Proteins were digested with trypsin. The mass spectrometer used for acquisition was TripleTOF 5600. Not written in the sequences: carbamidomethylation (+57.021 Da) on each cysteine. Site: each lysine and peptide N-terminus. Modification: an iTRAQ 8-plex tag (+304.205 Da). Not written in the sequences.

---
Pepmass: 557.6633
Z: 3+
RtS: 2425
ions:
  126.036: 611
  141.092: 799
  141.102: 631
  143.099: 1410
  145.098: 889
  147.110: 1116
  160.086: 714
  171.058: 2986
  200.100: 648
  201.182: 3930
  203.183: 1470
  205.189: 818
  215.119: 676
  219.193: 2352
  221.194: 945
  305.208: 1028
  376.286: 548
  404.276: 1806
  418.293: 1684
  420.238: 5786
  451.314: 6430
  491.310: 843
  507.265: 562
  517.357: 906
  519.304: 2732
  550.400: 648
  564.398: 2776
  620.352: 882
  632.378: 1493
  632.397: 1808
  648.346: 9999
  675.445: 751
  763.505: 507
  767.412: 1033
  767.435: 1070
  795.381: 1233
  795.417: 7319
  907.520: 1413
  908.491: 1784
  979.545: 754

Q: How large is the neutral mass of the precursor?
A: 1669.968 Da = 3 × (m/z − 1.00728).

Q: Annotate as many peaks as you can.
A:
ion	m/z
y1 +K	451.31
y2 +L	564.40
y4 +AQ	763.51
b1 +D	420.24
b2 +V	519.30
b3 +E	648.35
b4 +F	795.42
b5 +L	908.49
b6 +A	979.55
y3-NH3	675.45
a2	491.31
a3	620.35
AQ internal	200.10
cleaved tag	305.21

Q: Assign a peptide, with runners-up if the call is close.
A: DVEFLAQLK (confidence 99%)